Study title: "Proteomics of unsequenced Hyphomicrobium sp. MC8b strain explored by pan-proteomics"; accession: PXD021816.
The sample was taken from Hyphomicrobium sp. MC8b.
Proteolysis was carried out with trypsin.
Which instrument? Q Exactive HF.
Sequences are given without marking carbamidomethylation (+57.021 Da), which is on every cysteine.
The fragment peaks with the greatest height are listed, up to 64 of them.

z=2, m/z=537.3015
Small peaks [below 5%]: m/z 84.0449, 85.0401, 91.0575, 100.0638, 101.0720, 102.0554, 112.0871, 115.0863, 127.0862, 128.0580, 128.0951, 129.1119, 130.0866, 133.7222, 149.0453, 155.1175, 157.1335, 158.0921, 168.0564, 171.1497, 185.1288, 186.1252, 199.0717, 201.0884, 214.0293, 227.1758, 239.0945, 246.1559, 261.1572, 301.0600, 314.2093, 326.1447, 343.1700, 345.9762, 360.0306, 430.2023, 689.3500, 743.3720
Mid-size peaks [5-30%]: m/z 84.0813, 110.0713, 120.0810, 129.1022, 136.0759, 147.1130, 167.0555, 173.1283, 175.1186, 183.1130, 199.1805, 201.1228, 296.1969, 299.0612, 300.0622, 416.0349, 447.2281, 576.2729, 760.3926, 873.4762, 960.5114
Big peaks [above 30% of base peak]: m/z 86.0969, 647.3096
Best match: ISILAESNAR
Assignment confidence: almost certain, 99%
Elemental formula: C45H80N14O16; Precursor error: +0.7 ppm; Cleavages seen: 8 of 9; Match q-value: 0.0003; Neutral mass: 1072.588 Da; Residues the ladder does not order: S7-N8
Annotation: 84.0449: imm E-H2O, 86.0969: imm L/I, 102.0554: imm E, 112.0871: imm R-NH3, 129.1119: imm R, 157.1335: int. LA-CO, 158.0921: y1-NH3, 173.1283: a2, 175.1186: y1, 183.1130: b2-H2O, 185.1288: int. LA, 199.1805: int. IL-CO, 201.0884: int. AE, 201.1228: b2, 227.1758: int. IL, 246.1559: y2, 296.1969: b3-H2O, 314.2093: b3, 343.1700: y3-NH3, 430.2023: y4-NH3, 447.2281: y4, 576.2729: y5, 647.3096: y6, 743.3720: y7-NH3, 760.3926: y7, 873.4762: y8, 960.5114: y9